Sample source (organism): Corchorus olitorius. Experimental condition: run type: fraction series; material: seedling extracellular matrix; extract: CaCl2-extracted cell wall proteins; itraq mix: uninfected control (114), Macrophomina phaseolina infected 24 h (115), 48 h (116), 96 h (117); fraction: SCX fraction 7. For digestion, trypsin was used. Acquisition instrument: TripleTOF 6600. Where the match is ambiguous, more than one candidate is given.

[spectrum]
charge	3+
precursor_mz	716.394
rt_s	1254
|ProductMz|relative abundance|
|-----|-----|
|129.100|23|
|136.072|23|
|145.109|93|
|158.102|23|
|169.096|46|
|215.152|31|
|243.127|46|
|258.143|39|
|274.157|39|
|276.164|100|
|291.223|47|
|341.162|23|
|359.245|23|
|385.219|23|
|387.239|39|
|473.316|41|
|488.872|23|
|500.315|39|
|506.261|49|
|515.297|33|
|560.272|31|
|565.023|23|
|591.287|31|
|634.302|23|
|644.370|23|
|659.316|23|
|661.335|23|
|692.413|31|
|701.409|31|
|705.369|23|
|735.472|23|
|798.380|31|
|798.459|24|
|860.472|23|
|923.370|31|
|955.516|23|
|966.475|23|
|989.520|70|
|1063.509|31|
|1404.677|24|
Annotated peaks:
- tag ion, 145.109
- b1, 274.157
- y2, 276.164
- a2, 359.245
- b2, 387.239
- b3, 500.315
- y4, 506.261
- int GK(itraq4)DD, 560.272
- y5, 634.302
- b9^2, 644.370
- y7, 860.472
- y8, 989.520
Peptide matches:
  (itraq4)-ELLVGK(itraq4)DDELLQTETR, probability 99%
Modifications: an iTRAQ 4-plex tag on the N-terminus and an iTRAQ 4-plex tag on K6 | Formula: C87[13C]6H159N23[15N]2O32 | Calculated monoisotopic mass: 2146.1725 Da | Share of listed intensity explained: 40% | Backbone bonds with an ion: 8 of 15 | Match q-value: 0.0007 | From protein: NAD(P)-binding domain-containing protein (COLO4_14783, A0A1R3JQZ3) | Taxon: Corchorus olitorius | Neutral mass: 2146.160 Da